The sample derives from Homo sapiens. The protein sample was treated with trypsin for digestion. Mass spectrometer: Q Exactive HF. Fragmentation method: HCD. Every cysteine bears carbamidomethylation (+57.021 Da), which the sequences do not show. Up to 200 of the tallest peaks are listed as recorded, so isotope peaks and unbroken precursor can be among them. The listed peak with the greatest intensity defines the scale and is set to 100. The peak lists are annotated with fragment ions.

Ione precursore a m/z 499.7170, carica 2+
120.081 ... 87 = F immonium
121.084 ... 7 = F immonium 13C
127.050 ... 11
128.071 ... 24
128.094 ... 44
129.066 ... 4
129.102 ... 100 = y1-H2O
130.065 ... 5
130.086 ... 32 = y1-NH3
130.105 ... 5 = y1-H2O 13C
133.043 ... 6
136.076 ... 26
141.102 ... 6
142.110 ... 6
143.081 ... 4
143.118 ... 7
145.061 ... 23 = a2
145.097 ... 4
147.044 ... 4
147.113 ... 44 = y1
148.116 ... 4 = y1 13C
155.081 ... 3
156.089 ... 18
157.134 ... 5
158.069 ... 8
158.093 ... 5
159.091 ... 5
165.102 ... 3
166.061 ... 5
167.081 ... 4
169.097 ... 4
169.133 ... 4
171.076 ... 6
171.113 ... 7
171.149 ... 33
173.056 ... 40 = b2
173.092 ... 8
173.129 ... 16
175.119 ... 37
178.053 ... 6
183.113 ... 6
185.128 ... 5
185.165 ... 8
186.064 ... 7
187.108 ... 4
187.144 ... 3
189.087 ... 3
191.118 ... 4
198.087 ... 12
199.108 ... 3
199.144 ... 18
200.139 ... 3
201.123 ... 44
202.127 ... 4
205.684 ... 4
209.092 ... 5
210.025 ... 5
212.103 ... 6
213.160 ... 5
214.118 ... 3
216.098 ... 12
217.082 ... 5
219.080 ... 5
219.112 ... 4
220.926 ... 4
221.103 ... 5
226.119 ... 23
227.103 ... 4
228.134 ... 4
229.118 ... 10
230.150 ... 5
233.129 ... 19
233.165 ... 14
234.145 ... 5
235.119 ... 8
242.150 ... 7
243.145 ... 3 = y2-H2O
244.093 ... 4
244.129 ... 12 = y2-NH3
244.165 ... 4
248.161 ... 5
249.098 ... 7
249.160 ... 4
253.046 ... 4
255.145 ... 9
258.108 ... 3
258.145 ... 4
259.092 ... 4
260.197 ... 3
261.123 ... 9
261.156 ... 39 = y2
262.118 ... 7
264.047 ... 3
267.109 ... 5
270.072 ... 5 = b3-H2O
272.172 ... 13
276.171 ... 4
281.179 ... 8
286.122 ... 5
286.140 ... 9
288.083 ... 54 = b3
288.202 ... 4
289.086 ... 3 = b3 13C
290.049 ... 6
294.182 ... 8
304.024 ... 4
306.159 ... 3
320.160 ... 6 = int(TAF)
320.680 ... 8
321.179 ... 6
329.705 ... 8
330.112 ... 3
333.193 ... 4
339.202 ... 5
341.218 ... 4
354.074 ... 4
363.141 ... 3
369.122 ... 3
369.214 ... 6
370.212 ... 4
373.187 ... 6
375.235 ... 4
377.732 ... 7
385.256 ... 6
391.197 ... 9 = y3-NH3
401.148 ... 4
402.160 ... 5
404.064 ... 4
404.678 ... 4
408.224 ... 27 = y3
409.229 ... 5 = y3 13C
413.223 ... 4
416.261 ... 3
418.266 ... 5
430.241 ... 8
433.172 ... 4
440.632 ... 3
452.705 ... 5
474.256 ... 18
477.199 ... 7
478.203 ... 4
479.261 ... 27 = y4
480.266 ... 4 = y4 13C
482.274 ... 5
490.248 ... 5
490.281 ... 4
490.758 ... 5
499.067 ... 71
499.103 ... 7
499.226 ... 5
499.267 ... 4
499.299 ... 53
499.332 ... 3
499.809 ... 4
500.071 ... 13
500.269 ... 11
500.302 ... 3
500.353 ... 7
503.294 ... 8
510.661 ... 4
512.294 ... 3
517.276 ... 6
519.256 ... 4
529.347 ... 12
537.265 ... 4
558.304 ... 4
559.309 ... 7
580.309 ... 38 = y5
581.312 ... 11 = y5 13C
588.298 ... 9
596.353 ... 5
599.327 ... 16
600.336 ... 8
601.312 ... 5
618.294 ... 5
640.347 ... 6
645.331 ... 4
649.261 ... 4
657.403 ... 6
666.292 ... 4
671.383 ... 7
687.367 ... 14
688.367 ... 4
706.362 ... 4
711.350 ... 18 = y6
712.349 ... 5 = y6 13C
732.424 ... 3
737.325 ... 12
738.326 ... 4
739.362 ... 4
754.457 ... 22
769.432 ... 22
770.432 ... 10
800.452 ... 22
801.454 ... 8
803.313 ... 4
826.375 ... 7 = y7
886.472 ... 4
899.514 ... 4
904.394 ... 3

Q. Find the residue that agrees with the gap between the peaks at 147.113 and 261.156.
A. Difference 114.043, in line with asparagine (N) (residue mass 114.043).

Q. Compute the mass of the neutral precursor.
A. 997.419 Da; that is (m/z − 1.00728) times 2.

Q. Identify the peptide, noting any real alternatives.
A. DGDMTAFNK
Match confidence: 99%
Competing matches: -

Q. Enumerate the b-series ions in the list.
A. b2 and b3.

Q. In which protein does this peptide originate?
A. Eukaryotic translation initiation factor 4E transporter (EIF4ENIF1, Q9NRA8), residues 478 to 486.

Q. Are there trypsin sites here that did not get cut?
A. No.

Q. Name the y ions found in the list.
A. y1, y2, y3, y4, y5, y6 and y7.